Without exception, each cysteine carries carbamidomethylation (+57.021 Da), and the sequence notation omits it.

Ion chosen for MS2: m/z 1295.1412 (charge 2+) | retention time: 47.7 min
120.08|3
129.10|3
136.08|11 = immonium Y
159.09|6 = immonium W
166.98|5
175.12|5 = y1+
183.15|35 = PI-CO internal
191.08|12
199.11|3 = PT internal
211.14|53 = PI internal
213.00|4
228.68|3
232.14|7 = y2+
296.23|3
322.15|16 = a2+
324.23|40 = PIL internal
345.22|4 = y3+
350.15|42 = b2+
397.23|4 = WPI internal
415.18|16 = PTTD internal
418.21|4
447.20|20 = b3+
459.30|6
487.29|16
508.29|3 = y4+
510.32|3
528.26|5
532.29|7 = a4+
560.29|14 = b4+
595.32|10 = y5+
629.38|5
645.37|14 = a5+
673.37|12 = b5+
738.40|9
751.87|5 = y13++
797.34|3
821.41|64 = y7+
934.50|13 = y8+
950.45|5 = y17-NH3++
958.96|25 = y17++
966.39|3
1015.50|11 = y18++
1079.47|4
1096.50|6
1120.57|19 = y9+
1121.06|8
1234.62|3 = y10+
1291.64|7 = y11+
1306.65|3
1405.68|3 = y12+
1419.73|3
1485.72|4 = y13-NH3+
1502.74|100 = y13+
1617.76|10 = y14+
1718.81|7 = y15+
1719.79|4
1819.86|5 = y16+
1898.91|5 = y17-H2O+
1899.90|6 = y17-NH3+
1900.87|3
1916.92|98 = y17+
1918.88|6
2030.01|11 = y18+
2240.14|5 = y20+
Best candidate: YWPILPTTDPNGNWLPESYIGR
Est. probability: 50%
Competing matches: YWPIIPTTDPNGNWLPESYIGR (50%)
I/L variants: identical fragment masses.
Precursor neutral mass: 2588.268 Da

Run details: Cleavage enzyme: trypsin. Peptides were fragmented with HCD and the spectra were recorded on Q Exactive HF.